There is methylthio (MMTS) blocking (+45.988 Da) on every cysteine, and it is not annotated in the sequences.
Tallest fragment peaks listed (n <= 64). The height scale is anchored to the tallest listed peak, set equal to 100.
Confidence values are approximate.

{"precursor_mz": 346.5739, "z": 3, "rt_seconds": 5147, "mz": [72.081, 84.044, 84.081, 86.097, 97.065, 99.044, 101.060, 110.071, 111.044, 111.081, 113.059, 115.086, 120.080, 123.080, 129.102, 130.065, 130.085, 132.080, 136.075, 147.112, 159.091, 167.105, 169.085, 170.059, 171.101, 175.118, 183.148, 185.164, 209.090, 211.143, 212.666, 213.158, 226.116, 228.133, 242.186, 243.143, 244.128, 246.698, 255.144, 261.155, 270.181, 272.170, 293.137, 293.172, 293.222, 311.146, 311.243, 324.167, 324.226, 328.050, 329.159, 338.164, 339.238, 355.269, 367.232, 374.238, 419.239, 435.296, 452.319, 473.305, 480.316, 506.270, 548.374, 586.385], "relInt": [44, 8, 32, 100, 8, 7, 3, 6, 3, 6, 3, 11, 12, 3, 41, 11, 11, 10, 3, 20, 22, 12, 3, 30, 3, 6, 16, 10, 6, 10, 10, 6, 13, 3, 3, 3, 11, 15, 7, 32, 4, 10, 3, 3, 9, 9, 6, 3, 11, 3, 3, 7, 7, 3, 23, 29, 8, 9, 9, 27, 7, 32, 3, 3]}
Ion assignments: 72.081: immonium V, 84.081: immonium K-NH3, 86.097: immonium L/I, 129.102: y1-H2O, 130.085: y1-NH3, 147.112: y1, 183.148: internal PI-CO, 185.164: internal LV-CO, 211.143: internal PI, 213.158: internal LV, 228.133: internal LN, 242.186: b2, 243.143: y2-H2O, 244.128: y2-NH3, 261.155: y2, 311.243: a3, 324.226: b6-NH3++, 339.238: b3, 374.238: y3, 435.296: b4-NH3, 452.319: b4, 473.305: y4, 548.374: b5-NH3, 586.385: y5
ID: LKPILVLNK
Est. probability: 0.99
Chemical formula: C50H92N12O11
Intensity explained: 56%
Bonds covered: 7 of 8
Protein: Ribosome assembly protein 1 (RIA1, P53893)
Protein positions: 149-157
Organism: Saccharomyces cerevisiae

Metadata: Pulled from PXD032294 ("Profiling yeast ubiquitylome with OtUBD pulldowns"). The sample was obtained from Saccharomyces cerevisiae. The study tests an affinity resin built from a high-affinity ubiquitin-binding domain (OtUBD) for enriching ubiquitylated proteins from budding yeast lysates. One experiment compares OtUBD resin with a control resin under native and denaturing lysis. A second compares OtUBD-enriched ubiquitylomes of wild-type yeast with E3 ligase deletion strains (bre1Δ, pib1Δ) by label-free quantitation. Proteins were digested with trypsin. Analysis was carried out on Q Exactive.